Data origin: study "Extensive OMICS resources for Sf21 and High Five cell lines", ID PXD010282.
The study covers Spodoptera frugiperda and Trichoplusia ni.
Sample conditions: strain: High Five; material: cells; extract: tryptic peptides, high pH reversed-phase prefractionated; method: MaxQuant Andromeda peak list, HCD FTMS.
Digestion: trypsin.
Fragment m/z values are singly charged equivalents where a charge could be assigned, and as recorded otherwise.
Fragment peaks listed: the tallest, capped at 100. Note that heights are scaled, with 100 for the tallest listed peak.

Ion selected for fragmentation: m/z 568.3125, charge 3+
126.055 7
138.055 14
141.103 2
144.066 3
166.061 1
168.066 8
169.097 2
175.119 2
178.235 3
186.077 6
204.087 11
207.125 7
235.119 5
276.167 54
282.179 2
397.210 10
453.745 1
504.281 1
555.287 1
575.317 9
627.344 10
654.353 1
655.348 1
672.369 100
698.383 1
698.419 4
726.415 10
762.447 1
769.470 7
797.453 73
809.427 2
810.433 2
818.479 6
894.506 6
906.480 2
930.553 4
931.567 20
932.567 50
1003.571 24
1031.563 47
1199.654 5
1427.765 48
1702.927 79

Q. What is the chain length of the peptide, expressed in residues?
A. 15 residues in total.

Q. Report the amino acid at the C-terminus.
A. It is arginine (R).

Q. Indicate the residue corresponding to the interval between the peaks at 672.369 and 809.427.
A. The gap comes to 137.058. The residue that fits is histidine (H), residue mass 137.059.

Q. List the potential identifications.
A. VLREEVAPHPALDTR
Estimated confidence: 99%

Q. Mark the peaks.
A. y1+ 175.119; y2+ 276.167; y4+ 504.281; y5+ 575.317; y6+ 672.369; y7+ 809.427; y8+ 906.480; y8++ 453.745; b5+ 627.344; b6+ 726.415; b7+ 797.453; b8+ 894.506; b9+ 1031.563; b11+ 1199.654; b13+ 1427.765; y6-H2O+ 654.353; y6-NH3+ 655.348; a6+ 698.419; a9+ 1003.571; prec+ 1702.927; internal AP-CO 141.103; internal AP 169.097; internal PH-CO 207.125; internal PH 235.119; internal PAL 282.179; internal EVAP 397.210

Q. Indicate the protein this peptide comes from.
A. SFRICE_013274 (SFRICE_013274, A0A2H1WMB0, Spodoptera frugiperda), residues 2649 to 2663; the same sequence is also encoded elsewhere (other genes: 2).

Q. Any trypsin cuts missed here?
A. missed=1; after R3.

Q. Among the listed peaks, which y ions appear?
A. y1, y2, y4, y5, y6, y7 and y8.

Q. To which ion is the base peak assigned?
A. The m/z 672.369 peak is y6+, meaning the last 6 residues (PALDTR), charge 1+.